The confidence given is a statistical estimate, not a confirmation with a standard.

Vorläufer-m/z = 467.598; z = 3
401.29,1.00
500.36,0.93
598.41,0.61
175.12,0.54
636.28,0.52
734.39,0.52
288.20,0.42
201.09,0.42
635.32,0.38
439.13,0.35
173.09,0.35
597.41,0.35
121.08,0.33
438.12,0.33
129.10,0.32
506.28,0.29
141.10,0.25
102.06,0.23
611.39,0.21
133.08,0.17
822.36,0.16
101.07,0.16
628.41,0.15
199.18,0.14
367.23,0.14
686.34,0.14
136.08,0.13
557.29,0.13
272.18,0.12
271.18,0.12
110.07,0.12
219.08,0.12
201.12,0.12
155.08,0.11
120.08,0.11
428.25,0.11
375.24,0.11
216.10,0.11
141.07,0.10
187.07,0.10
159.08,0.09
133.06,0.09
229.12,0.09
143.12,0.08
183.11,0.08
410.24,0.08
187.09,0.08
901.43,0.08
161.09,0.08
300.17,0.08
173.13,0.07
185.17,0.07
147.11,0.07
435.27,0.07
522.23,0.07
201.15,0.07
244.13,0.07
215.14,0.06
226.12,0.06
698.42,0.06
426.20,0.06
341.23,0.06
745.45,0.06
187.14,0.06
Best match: ADKIEESQVIIR
Match confidence: 0.99
Theoretical neutral mass: 1399.7671 Da | Cleavages seen: 9 of 11
Peak identities:
| m/z | ion |
|---|---|
| 101.07 | Q immonium |
| 102.06 | E immonium |
| 159.08 | a2 |
| 175.12 | y1 |
| 187.07 | b2 |
| 201.15 | y3^2 |
| 271.18 | y2-NH3 |
| 288.20 | y2 |
| 401.29 | y3 |
| 410.24 | b4-H2O |
| 428.25 | b4 |
| 500.36 | y4 |
| 557.29 | b5 |
| 611.39 | y5-NH3 |
| 628.41 | y5 |
| 686.34 | b6 |
| 698.42 | y6-NH3 |
| 901.43 | b8 |

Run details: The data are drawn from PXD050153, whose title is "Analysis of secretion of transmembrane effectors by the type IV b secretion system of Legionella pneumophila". Sample origin: Legionella pneumophila. Peptides were produced with trypsin as the protease. Recorded with HCD fragmentation (instrument: Q Exactive).